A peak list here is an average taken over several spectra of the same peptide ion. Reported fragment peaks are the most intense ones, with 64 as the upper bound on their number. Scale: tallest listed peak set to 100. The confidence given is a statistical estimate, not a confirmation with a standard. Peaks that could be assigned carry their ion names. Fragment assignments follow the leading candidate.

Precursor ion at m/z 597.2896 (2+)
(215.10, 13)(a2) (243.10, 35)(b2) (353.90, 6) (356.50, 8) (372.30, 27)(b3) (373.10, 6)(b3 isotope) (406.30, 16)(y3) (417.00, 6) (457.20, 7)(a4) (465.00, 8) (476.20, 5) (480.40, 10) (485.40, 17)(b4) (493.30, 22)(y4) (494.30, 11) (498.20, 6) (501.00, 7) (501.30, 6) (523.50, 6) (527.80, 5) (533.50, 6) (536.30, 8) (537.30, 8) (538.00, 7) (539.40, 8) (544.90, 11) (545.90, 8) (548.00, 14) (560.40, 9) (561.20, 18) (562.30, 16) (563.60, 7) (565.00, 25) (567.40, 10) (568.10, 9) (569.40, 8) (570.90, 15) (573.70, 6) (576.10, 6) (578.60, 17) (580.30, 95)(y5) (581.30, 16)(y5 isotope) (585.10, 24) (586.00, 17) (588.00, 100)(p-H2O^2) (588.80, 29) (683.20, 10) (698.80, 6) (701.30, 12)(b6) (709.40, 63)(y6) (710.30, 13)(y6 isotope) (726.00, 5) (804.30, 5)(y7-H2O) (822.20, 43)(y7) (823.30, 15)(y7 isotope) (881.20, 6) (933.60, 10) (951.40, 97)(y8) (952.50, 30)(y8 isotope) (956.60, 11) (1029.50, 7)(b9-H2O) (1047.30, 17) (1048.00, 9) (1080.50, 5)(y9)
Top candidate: IEELESSC[Carbamidomethyl]VK
Match probability: 0.99
Elemental formula: C49H84N12O20S
Calculated monoisotopic mass: 1192.5646 Da
Matched intensity: 59%
Residues the ladder does not order: C8-K10

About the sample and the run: The sample originates from Schizosaccharomyces pombe. The experiment used CID for fragmentation. MS2 resolution: low (0.5 m/z tolerance).